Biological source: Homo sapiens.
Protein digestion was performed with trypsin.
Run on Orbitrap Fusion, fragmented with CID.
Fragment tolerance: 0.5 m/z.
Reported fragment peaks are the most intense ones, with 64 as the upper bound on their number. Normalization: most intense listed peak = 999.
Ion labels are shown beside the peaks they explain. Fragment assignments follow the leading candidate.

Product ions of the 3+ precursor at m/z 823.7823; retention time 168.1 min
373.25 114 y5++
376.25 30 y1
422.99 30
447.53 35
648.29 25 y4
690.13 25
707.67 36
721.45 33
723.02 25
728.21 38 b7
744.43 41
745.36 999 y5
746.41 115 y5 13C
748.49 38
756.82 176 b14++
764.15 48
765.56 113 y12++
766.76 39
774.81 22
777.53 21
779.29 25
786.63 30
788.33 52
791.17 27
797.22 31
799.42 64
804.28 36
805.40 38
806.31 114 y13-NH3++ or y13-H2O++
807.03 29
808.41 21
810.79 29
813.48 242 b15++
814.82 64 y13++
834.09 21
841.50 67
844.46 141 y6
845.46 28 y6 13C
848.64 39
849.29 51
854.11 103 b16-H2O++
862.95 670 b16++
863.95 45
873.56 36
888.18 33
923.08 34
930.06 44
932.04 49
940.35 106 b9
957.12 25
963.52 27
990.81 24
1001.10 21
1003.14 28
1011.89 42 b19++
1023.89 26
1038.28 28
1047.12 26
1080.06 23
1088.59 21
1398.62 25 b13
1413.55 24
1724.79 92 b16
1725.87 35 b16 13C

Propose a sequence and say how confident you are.
#1 FDHGAEAIVPTLFNLVPNSAK(tmt) (prob. 0.99)

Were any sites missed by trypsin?
No missed cleavages.

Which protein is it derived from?
CLIP-associating protein 2 (CLASP2, O75122), residues 171 to 191.

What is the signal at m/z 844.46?
What appears at m/z 844.46 is y6, namely the last 6 residues (VPNSAK), charge 1+.